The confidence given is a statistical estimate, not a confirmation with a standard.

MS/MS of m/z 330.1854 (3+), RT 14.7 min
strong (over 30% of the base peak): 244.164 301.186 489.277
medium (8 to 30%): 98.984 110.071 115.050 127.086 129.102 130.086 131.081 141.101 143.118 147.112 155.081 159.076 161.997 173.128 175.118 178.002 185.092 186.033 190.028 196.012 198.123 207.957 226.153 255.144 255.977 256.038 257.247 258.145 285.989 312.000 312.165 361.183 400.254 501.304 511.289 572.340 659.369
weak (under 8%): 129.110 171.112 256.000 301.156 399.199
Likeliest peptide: K[GG]SSATVGPK
Conf.: 0.99
Formula: C41H73N13O15
Calculated mass: 987.5349 Da
Precursor mass error: -0.5 ppm
Intensity explained: 42%
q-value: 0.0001
Protein match: Histone H2AX (H2ax, P27661)
Location: 120-128
Organism: Mus musculus
Precursor neutral mass: 987.534 Da
Stretches of unproven order: K1-S2
Explained peaks: 129.102 (y1-H2O) | 130.086 (y1-NH3) | 147.112 (y1) | 226.153 (y2-H2O) | 244.164 (y2) | 258.145 (TVG internal) | 301.186 (y3) | 312.165 (b2-H2O) | 399.199 (b3-H2O) | 400.254 (y4) | 501.304 (y5) | 572.340 (y6) | 659.369 (y7)

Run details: Origin (species): Mus musculus. The study asks whether the muscle-specific E3 ubiquitin ligase MuRF1 is required for muscle wasting caused by pancreatic cancer. Wild-type and MuRF1 knockout mice received orthotopic KPC pancreatic tumor cells or saline (sham), and tibialis anterior muscles were collected over tumor progression. This dataset covers the ubiquitinome, measured on pooled muscle samples per group. Experimental condition: material: tibialis anterior muscle (pooled); extract: diGly (K-ε-GG) ubiquitin remnant peptide enrichment. Peptides were produced with trypsin as the protease. Instrument and fragmentation method: Orbitrap Fusion Lumos, HCD.